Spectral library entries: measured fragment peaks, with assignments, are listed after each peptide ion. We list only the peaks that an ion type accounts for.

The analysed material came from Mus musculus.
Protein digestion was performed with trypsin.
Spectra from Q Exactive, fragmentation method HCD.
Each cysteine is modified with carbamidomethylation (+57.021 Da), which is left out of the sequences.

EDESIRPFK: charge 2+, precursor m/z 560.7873
84.045 31 imm(E-H2O)
84.082 46 imm(K-NH3)
86.097 48 imm(L/I)
88.040 5 imm(D)
102.056 59 a1
120.082 11 imm(F)
129.103 38 y1-H2O
130.087 37 y1-NH3
147.113 47 y1
217.083 41 a2
227.067 50 b2-H2O
245.077 38 b2
294.181 13 y2
356.109 13 b3-H2O
357.224 6 int(SIR)
374.229 15 y6(2+)
391.235 32 y3
429.745 19 y7-H2O(2+)
438.751 18 y7(2+)
443.143 14 b4-H2O
496.266 15 y8(2+)
530.312 6 y4-NH3
547.335 48 y4
551.781 100 parent-H2O(2+)
660.422 16 y5
712.326 22 b6-H2O
730.344 6 b6
747.449 54 y6
876.502 34 y7
956.449 5 b8-H2O
974.458 12 b8
991.514 7 y8
Probability: 99%

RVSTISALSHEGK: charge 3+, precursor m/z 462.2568
102.055 5 imm(E)
110.072 17 imm(H)
129.102 13 y1-H2O
130.087 8 y1-NH3
147.113 12 y1
186.124 100 y2-H2O
204.133 7 y2
214.119 14 b4-NH3(2+)
315.166 4 y3-H2O
333.175 6 y3
416.263 7 a4
444.257 19 b4
470.237 6 y4
557.267 12 y5
557.342 7 b5
591.309 7 b11(2+)
626.366 5 b6-H2O
644.372 5 b6
670.355 6 y6
715.408 6 b7
741.387 5 y7
828.418 7 y8
Probability: 99%